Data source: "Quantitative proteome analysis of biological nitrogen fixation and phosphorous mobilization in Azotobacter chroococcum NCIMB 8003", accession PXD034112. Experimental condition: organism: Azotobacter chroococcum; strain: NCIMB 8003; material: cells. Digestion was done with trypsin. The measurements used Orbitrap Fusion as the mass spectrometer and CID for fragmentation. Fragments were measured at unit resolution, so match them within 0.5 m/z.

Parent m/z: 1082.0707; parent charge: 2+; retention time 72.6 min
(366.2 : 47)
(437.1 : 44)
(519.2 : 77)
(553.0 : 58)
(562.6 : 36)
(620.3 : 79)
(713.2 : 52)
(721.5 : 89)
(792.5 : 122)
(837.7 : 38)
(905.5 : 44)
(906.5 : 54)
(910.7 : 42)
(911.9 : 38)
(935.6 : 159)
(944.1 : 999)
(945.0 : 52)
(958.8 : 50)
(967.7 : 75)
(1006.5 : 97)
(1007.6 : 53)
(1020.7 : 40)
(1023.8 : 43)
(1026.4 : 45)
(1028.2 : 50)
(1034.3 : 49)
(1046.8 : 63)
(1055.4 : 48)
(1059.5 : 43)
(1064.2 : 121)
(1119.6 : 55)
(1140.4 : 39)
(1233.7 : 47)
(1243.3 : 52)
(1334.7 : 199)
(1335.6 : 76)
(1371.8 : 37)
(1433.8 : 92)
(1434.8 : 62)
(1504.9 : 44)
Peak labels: {"y(18)^2": 944.1, "y(12)": 1334.7, "y(7)": 792.5, "y(9)": 1006.5, "y(13)": 1433.8, "y(6)": 721.5, "y(5)": 620.3, "y(4)": 519.2, "y(12) iso1": 1335.6, "y(13) iso1": 1434.8, "y(10)": 1119.6, "y(9) iso1": 1007.6, "b(7)-17": 713.2, "y(11)": 1233.7, "b(10)-18": 1026.4, "y(14)": 1504.9, "y(8)": 905.5, "b(13)": 1371.8}
Sequence: YLPNGNAVTNITLATTDAWK
Estimated confidence: 0.99
Mods: none; Monoisotopic mass: 2162.1008 Da; Mass error: +12.0 ppm; Stretches of unproven order: Y1-L2, P3-N6, D17-K20